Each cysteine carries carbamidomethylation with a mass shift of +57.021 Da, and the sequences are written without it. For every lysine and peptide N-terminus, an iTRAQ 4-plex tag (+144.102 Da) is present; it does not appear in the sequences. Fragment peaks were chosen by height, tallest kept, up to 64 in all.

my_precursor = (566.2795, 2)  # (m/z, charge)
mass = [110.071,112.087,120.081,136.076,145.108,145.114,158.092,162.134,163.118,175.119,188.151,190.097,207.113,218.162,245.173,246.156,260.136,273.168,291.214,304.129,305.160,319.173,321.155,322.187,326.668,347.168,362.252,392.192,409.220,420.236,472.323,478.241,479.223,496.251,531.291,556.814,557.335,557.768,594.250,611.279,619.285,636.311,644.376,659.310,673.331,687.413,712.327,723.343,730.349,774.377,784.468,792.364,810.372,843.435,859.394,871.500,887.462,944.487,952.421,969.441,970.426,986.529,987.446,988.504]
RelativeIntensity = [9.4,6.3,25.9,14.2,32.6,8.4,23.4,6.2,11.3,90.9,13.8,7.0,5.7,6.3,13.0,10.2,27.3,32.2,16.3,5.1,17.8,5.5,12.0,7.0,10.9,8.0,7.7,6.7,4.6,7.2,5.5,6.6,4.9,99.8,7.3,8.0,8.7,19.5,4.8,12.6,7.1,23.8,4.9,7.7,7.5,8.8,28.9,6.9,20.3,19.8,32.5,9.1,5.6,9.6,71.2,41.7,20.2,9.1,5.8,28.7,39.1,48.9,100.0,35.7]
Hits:
#1 QFTDSSFR 99%
Mods: only the fixed ones
Monoisotopic mass: 1130.5478 Da
Explained intensity: 46%
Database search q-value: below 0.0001
Organism: Mus musculus
Measured neutral mass: 1130.544 Da
Assigned peaks: 496.25 = y4+; 175.12 = y1+; 859.39 = y7+; 145.11 = whole tag; 273.17 = b1+; 712.33 = y6+; 120.08 = Imm-F; 636.31 = b4+; 158.09 = y1-NH3+; 557.77 = precursor-NH3++; 305.16 = y2-NH3+; 245.17 = a1+; 611.28 = y5+; 792.36 = b6-H2O+; 420.24 = b2+; 619.29 = b4-NH3+; 322.19 = y2+; 723.34 = b5+; 392.19 = y3-NH3+; 478.24 = y4-H2O+; 112.09 = Imm-R-NH3; 810.37 = b6+; 479.22 = y4-NH3+; 594.25 = y5-NH3+; 409.22 = y3+

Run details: Taxonomy: Mus musculus. Recorded for this sample: material: sperm; itraq mix: Cmtm4 knockout and wild type. Protease for the digest: trypsin. Measurements were performed with Q Exactive as the instrument.